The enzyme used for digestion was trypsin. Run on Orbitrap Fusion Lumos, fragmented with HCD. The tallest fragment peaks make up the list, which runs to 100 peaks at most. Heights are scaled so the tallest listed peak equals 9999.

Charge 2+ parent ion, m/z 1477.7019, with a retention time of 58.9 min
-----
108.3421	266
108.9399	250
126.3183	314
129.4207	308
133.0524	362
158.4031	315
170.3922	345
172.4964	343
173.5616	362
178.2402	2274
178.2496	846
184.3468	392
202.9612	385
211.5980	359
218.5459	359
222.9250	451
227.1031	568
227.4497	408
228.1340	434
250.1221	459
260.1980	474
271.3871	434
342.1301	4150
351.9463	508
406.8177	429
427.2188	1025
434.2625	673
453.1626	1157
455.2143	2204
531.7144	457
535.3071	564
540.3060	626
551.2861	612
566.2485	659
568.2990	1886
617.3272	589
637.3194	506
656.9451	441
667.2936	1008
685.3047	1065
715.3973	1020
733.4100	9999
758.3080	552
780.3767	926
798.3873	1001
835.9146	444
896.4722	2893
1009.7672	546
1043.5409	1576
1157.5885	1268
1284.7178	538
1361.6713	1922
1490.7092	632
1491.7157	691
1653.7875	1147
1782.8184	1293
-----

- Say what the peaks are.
  227.1031 [internal EP], 228.1340 [internal LN], 260.1980 [y2], 342.1301 [internal PED], 434.2625 [y4], 455.2143 [internal PEDL], 535.3071 [y5], 568.2990 [internal PEDLL], 667.2936 [b6-H2O], 685.3047 [b6], 715.3973 [y7-H2O], 733.4100 [y7], 780.3767 [b7-H2O], 798.3873 [b7], 896.4722 [y8], 1043.5409 [y9], 1157.5885 [y10], 1361.6713 [y12], 1490.7092 [y13], 1491.7157 [y13 13C], 1653.7875 [y14], 1782.8184 [y15]

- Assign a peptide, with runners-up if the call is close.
    ITEPEDLLNFEYEGFNFYPTTSSLK: 0.99

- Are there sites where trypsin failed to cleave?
  No missed sites.

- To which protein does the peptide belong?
  UPF0246 protein CTM59_01520 (CTM59_01520, A0A2M8TLQ3), residues 222 to 246; the same sequence is also encoded elsewhere (other genes: 8).